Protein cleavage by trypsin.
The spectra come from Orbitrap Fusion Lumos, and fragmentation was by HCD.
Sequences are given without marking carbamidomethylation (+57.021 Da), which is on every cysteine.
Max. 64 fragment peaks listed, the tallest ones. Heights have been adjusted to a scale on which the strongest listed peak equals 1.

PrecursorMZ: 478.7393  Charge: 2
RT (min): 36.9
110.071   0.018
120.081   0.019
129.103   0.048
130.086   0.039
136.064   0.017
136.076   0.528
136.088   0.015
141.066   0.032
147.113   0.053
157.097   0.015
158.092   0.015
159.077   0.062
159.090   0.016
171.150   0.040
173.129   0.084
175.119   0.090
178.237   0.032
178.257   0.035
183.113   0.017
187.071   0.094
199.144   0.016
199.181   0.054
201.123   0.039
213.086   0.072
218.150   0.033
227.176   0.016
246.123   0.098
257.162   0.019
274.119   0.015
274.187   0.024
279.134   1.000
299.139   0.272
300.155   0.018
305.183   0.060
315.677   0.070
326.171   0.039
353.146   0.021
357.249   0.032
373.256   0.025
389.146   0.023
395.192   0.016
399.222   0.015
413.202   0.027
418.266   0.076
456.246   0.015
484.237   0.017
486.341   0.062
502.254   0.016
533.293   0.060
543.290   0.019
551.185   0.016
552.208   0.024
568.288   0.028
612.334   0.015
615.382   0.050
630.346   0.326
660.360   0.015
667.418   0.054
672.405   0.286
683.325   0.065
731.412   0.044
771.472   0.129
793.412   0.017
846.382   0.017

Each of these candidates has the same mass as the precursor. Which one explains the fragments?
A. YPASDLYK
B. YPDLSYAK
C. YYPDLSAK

Option: C; peptide: YYPDLSAK.

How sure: 99%
Annotated peaks:
129.103 → y1-18
130.086 → y1-17
136.076 → immonium Y
147.113 → y1
201.123 → y2-17
218.150 → y2
299.139 → a2
305.183 → y3
315.677 → y6^2
326.171 → int. PDL
413.202 → int. PDLS
418.266 → y4
533.293 → y5
612.334 → y6-18
630.346 → y6
793.412 → y7
Probable co-eluting peptide: GEVGELVVR, charge 2, m/z 479.27; its peaks: y1 175.119, b2 187.071, y2 274.187, y3 373.256, y4 486.341, y5 615.382, y6 672.405, y7 771.472